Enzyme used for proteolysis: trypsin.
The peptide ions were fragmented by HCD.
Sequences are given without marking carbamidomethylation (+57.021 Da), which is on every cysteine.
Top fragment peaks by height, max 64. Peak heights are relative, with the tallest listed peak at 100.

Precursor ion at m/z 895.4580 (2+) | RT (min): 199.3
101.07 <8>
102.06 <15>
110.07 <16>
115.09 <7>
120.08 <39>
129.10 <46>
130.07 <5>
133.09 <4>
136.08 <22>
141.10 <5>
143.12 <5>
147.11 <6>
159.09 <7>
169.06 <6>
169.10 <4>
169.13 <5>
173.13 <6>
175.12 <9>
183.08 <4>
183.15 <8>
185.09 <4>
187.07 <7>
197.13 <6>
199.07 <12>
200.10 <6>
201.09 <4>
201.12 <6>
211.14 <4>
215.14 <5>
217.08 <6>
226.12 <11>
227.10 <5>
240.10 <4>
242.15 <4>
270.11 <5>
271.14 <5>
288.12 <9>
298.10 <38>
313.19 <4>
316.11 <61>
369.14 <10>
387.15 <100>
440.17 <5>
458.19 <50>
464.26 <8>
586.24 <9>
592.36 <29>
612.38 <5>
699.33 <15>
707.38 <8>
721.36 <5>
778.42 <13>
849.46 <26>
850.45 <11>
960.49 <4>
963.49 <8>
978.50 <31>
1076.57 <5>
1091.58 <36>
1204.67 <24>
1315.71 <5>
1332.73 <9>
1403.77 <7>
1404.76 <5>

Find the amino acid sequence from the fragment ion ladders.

From precursor m/z 895.4580 and charge 2+, the neutral mass comes to 1788.901 Da.

y series, reading in from the C-terminus, initial value water plus a proton (19.018):
y1 147.11: +128.09 = K
y ion 592.36: +445.25 = a gap, left open
y ion 707.38: +115.02 = D
y ion 778.42: +71.04 = A
y ion 849.46: +71.04 = A
y ion 978.50: +129.04 = E
y ion 1091.58: +113.08 = L/I
y ion 1204.67: +113.09 = L/I
y ion 1332.73: +128.06 = Q
y ion 1403.77: +71.04 = A
Whole peptide (MH+) minus the last y ion: 386.14 = a gap, left open

b series from the N-terminal end, starting value H+ (1.007):
b ion 187.07: +186.06 = a gap that could be W, or A + D, or E + G
b ion 316.11: +129.04 = E
b ion 387.15: +71.04 = A
b ion 458.19: +71.04 = A
b ion 586.24: +128.05 = Q
b ion 699.33: +113.09 = L/I

Result: {186.06}EAAQLLEAAD{445.25}K, incomplete where a mass is shown. Mass does not tell L from I, so L stands for either.

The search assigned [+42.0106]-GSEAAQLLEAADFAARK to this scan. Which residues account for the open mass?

[+42.0106]-GS weighs 186.064, for the gap of 186.06.
FAAR weighs 445.244, for the gap of 445.25.
Calculated mass 1788.901 Da; observed 1788.901 Da.

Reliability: 0.99
Assigned peaks:
  147.11 y1
  592.36 y5
  707.38 y6
  778.42 y7
  849.46 y8
  978.50 y9
  1091.58 y10
  1204.67 y11
  1332.73 y12
  1403.77 y13
  187.07 b2
  316.11 b3
  387.15 b4
  458.19 b5
  586.24 b6
  699.33 b7
  129.10 y1-H2O
  960.49 y9-H2O
  169.06 b2-H2O
  298.10 b3-H2O
  369.14 b4-H2O
  440.17 b5-H2O
  288.12 a3
  183.08 int EA-H2O
  199.07 int SE-H2O
  200.10 int AQ
  201.09 int EA
  217.08 int SE
  242.15 int QL
  271.14 int AAQ
  313.19 int AQL
  101.07 Imm-Q
  102.06 Imm-E
  120.08 Imm-F